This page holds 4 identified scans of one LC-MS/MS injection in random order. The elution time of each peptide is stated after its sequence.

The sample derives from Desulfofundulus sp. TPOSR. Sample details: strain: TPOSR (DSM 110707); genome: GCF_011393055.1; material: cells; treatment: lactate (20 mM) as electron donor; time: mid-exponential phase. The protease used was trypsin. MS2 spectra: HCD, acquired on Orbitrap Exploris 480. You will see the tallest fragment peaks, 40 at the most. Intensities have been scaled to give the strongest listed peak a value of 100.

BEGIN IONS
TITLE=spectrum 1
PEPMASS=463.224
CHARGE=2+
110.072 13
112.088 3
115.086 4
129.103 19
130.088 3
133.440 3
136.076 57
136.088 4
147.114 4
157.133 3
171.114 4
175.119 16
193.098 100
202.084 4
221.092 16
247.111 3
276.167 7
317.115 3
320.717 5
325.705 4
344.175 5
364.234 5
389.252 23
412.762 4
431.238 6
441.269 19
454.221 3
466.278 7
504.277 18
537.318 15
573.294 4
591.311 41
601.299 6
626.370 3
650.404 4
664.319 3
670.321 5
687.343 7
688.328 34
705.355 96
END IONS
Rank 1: GYNSDLTR
Certainty: almost certain
Alternatives: -
Peak annotations: y1+ at 175.12 | y2+ at 276.17 | y3+ at 389.25 | y4+ at 504.28 | y5+ at 591.31 | y6+ at 705.36 | b2+ at 221.09 | y6-H2O+ at 687.34 | y6-NH3+ at 688.33 | y6-H2O++ at 344.18 | a2+ at 193.10 | p-H2O++ at 454.22 | int. NS at 202.08 | Imm-R-NH3 at 112.09 | Imm-Y at 136.08
Eluted at 12.6 min

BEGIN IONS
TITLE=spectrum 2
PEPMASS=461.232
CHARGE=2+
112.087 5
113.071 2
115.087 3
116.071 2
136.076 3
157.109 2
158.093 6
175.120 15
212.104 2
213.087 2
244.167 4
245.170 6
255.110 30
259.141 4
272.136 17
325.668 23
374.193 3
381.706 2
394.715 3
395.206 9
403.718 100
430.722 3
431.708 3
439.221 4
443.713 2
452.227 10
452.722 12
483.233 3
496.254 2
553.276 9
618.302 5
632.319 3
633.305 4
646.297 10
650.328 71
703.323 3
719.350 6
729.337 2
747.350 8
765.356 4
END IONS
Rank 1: DRPGGYTR
Certainty: almost certain
Alternatives: -
Peak annotations: y1+ at 175.12 | y4+ at 496.25 | y5+ at 553.28 | y6+ at 650.33 | y6++ at 325.67 | y7++ at 403.72 | b2+ at 272.14 | b5+ at 483.23 | b6+ at 646.30 | b7+ at 747.35 | y1-H2O+ at 157.11 | y1-NH3+ at 158.09 | y2-NH3+ at 259.14 | y6-H2O+ at 632.32 | y6-NH3+ at 633.31 | y7-H2O++ at 394.72 | y7-NH3++ at 395.21 | b2-NH3+ at 255.11 | b7-H2O+ at 729.34 | a6+ at 618.30 | a7+ at 719.35 | p-H2O++ at 452.23 | p-NH3++ at 452.72 | int. PGG at 212.10 | Imm-R-NH3 at 112.09 | Imm-Y at 136.08
Eluted at 10.0 min

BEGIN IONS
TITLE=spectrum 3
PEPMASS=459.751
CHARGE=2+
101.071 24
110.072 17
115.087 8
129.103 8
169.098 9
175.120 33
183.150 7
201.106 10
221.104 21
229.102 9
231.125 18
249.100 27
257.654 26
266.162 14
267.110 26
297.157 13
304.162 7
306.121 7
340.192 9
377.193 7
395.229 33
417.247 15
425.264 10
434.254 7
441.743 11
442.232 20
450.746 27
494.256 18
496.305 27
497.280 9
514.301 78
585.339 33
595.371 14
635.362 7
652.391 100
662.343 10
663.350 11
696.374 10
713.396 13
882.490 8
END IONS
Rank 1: EHGVAHIR
Certainty: almost certain
Alternatives: -
Peak annotations: y1+ at 175.12 | y3+ at 425.26 | y4+ at 496.31 | y5+ at 595.37 | y6+ at 652.39 | y7++ at 395.23 | b2+ at 267.11 | y6-NH3+ at 635.36 | b2-H2O+ at 249.10 | b3-H2O+ at 306.12 | p-H2O++ at 450.75 | Imm-H at 110.07
Eluted at 10.3 min

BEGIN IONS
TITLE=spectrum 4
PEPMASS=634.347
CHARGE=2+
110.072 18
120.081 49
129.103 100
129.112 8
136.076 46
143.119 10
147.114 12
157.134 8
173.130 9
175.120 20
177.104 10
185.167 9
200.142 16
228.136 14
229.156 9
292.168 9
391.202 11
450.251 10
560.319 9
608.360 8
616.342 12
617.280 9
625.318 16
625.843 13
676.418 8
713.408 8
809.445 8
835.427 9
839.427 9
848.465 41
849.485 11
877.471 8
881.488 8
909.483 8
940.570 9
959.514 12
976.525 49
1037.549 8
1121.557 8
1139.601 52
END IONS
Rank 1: KYQGDLIGAFR
Certainty: almost certain
Alternatives: -
Peak annotations: y1+ at 175.12 | y4+ at 450.25 | y6+ at 676.42 | y8+ at 848.47 | y9+ at 976.53 | y10+ at 1139.60 | b2+ at 292.17 | y9-NH3+ at 959.51 | p-NH3++ at 625.84 | Imm-F at 120.08 | Imm-Y at 136.08
Eluted at 25.1 min